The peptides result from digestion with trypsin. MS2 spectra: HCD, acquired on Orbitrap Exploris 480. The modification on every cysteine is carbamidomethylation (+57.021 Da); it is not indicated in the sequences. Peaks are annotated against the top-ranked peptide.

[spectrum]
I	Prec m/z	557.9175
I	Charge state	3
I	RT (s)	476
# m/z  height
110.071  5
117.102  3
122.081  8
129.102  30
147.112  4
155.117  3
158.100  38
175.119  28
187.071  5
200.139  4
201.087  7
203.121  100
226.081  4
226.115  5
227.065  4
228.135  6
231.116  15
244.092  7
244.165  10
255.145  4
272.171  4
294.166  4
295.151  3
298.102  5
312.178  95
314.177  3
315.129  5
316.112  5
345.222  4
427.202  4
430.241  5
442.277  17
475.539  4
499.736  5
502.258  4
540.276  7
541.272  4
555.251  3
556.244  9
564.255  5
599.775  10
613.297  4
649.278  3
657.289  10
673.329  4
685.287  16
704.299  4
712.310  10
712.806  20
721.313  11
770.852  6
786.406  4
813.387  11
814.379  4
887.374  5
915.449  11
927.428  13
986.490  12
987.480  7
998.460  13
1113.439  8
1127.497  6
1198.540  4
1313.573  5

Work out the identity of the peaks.
110.071 = imm H, 175.119 = y1, 187.071 = DA internal, 200.139 = VQ-CO internal, 201.087 = AE internal, 203.121 = a2, 228.135 = VQ internal, 231.116 = b2, 244.092 = QD internal, 294.166 = y2-H2O, 295.151 = y2-NH3, 298.102 = DAE-H2O internal, 312.178 = y2, 315.129 = QDA internal, 316.112 = DAE internal, 427.202 = y3, 499.736 = y8++, 555.251 = y9-H2O++, 556.244 = y4, 564.255 = y9++, 599.775 = y10++, 657.289 = y11++, 685.287 = y5, 712.310 = y12-H2O++, 712.806 = y12-NH3++, 721.313 = y12++, 770.852 = y13++, 813.387 = y6, 927.428 = y7, 998.460 = y8, 1127.497 = y9, 1198.540 = y10, 1313.573 = y11

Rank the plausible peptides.
MVQDAEANKEEDHR
Match confidence: 99%
Could also be: none